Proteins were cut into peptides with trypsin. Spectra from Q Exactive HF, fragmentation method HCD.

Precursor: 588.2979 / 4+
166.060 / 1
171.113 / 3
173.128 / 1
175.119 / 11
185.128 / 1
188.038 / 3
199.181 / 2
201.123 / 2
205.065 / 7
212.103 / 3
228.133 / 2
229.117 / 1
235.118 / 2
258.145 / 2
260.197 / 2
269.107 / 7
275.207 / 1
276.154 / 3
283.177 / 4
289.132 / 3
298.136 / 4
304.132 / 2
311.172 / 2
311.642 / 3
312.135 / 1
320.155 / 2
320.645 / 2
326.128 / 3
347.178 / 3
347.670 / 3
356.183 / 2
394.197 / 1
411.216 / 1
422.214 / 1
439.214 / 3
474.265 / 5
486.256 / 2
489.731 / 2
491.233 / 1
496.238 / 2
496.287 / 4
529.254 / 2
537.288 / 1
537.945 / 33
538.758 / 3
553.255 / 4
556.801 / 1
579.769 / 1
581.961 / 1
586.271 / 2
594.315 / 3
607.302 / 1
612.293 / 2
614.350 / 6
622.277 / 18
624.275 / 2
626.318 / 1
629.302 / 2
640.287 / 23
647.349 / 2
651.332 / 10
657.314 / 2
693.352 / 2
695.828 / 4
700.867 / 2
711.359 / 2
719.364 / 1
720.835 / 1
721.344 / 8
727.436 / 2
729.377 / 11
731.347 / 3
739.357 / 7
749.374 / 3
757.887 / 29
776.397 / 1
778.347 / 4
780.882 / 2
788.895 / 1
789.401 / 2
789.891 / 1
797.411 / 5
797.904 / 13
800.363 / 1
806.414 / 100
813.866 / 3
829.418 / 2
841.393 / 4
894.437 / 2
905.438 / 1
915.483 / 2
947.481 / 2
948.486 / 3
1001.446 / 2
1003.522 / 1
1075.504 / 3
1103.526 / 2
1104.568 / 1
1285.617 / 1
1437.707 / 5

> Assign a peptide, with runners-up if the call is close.
MHGINSVPGGVNNNLSIAERDR
Confidence: almost certain, 99%

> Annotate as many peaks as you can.
171.113 int GI, 173.128 int LS-CO, 175.119 y_1, 185.128 int IA, 201.123 int LS, 212.103 int PGG, 228.133 int IN, 269.107 b_2, 298.136 a_3, 311.172 int VPGG, 311.642 b_6-H2O^2, 312.135 b_6-NH3^2, 320.645 b_6^2, 326.128 b_3, 411.216 a_4, 422.214 int HGIN, 439.214 b_4, 537.288 y_9^2, 537.945 y_15^3, 553.255 b_5, 594.315 y_10^2, 612.293 a_6, 622.277 b_6-H2O, 629.302 y_5-NH3, 640.287 b_6, 651.332 y_11^2, 700.867 y_12^2, 711.359 a_7, 721.344 b_7-H2O, 729.377 y_13^2, 739.357 b_7, 749.374 y_14-NH3^2, 757.887 y_14^2, 797.411 y_15-H2O^2, 797.904 y_15-NH3^2, 806.414 y_15^2, 829.418 y_7-NH3, 947.481 y_18-H2O^2

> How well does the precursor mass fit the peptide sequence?
+0.7 ppm, based on a calculated m/z of 588.2975.

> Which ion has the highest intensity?
m/z 806.414 is assigned as y_15^2, that is, the last 15 residues (PGGVNNNLSIAERDR), charge 2+.